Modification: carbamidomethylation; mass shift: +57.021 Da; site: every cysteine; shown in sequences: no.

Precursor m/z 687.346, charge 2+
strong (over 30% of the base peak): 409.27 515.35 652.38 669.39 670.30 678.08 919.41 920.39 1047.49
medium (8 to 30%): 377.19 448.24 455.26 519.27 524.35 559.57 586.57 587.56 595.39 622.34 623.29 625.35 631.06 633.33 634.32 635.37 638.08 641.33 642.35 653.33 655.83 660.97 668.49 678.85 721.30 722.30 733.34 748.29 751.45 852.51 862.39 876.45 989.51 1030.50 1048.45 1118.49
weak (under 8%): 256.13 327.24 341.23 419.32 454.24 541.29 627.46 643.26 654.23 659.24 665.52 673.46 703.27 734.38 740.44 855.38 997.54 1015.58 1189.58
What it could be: {"LAAAQGEVDAAAMR": "very strong"}
Modified residues: none; Molecular formula: C56H96N18O20S; Cleavages seen: 11 of 13; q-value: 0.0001; Species: Chlamydomonas reinhardtii; Neutral mass: 1372.677 Da; Order taken from the database: A12-R14
Fragment matches:
mz,ion
256.13,b3+
327.24,b4+
377.19,y3+
448.24,y4+
455.26,b5+
515.35,y10-H2O++
519.27,y5+
524.35,y10++
595.39,y12++
623.29,b7-H2O+
631.06,y13++
634.32,y6+
635.37,y6+ M+1
641.33,b7+
678.08,p-H2O++
733.34,y7+
734.38,y7+ M+1
740.44,b8+
855.38,b9+
862.39,y8+
919.41,y9+
920.39,y9+ M+1
997.54,b11+
1030.50,y10-NH3+
1047.49,y10+
1048.45,y10+ M+1
1118.49,y11+
1189.58,y12+

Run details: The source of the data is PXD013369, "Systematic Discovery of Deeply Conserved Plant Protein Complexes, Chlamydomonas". The analysed material came from Chlamydomonas reinhardtii. Conditions of this sample: run type: fraction series; material: whole cells; fraction: 50. The proteins were cleaved with trypsin. MS/MS fragmentation: CID. The fragment scans are low resolution (about ±0.5 m/z).